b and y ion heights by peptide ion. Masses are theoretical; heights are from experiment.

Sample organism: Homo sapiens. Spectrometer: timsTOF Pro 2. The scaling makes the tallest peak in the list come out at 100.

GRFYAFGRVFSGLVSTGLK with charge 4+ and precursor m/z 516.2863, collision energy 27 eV
(302.687 35) "y6++"
(317.218 15) "y3"
(361.198 17) "b3"
(418.266 20) "y4"
(505.298 100) "y5"
(524.262 37) "b4"
(527.783 35) "b9++"
(595.299 15) "b5"
(601.317 32) "b10++"
(604.366 36) "y6"
(644.833 33) "b11++"
(660.885 32) "y13++"
(673.344 38) "b12++"
(717.451 35) "y7"
(729.886 96) "b13++"
(734.420 24) "y14++"
(769.938 24) "y15++"
(774.472 31) "y8"
(779.420 24) "b14++"
(799.389 32) "b7"
(901.970 25) "b17++"
(1008.572 17) "y10"

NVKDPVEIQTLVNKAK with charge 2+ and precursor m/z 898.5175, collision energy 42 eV
(457.241 100) "b4"
(460.288 97) "y4"
(554.293 61) "b5"
(773.488 59) "y7"
(782.404 57) "b7"
(895.488 24) "b8"
(901.547 49) "y8"
(1014.631 38) "y9"
(1023.547 31) "b9"
(1237.679 49) "b11"
(1339.794 49) "y12"

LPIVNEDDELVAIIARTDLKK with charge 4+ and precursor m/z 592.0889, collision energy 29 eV
(388.292 32) "y3"
(423.297 38) "b4"
(472.798 19) "y8++"
(529.340 42) "y9++"
(537.340 23) "b5"
(564.859 76) "y10++"
(604.366 28) "y5"
(614.393 100) "y11++"
(666.382 12) "b6"
(670.935 56) "y12++"
(760.468 22) "y6"
(781.409 27) "b7"
(792.970 38) "y14++"
(896.436 14) "b8"
(944.589 16) "y8"
(1021.560 28) "y18++"
(1025.479 76) "b9"
(1138.563 22) "b10"

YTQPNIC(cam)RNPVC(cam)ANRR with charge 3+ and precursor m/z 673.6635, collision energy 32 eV
(265.118 82) "b2"
(393.177 84) "b3"
(574.269 96) "b9++"
(676.331 51) "y5"
(765.380 61) "y12++"
(813.907 83) "y13++"
(872.452 66) "y7"
(877.936 85) "y14++"
(922.936 80) "b15++"
(928.460 100) "y15++"
(1147.531 48) "b9"